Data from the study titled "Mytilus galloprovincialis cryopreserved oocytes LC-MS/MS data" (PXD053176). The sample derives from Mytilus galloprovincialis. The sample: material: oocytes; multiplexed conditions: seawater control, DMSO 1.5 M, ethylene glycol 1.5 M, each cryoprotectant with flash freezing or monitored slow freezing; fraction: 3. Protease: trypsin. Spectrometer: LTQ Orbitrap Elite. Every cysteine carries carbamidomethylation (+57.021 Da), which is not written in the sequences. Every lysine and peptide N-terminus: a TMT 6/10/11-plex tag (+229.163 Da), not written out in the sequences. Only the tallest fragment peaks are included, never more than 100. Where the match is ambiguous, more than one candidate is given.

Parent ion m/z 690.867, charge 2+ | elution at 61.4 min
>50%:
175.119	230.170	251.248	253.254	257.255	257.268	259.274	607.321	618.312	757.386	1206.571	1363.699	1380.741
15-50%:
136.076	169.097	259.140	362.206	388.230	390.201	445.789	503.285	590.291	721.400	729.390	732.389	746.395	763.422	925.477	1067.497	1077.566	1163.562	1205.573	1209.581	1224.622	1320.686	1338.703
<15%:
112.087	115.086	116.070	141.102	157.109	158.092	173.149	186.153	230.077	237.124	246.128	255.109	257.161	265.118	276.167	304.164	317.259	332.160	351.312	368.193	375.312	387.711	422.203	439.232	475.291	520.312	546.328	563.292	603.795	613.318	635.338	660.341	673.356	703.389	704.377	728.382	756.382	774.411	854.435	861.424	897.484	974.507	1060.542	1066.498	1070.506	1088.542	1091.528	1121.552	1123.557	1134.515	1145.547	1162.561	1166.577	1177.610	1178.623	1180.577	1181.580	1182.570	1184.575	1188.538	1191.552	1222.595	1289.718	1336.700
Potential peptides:
1. CLDRPAYTR (0.99)
Modified residues: only the fixed ones; Elemental formula: C56[13C]4H98N17[15N]O17S; Monoisotopic mass: 1379.7183 Da; Explained intensity: 37%; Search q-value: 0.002; Precursor neutral mass: 1379.719 Da; Order not shown by the fragments: P5-A6
What each peak is: 112.087 immonium R-17, 136.076 immonium Y, 157.109 y1-18, 158.092 y1-17, 175.119 y1, 230.170 cleaved tag, 259.140 y2-17, 276.167 y2, 304.164 y5^2, 332.160 int(PAY), 362.206 a1, 387.711 b4^2, 390.201 b1, 422.203 y3-17, 439.232 y3, 475.291 a2, 503.285 b2, 590.291 y5-17, 607.321 y5, 618.312 b3, 746.395 y6-17, 757.386 b4-17, 763.422 y6, 774.411 b4, 854.435 b5-17, 861.424 y7-17, 925.477 b6-17, 974.507 y8-17, 1088.542 b7-17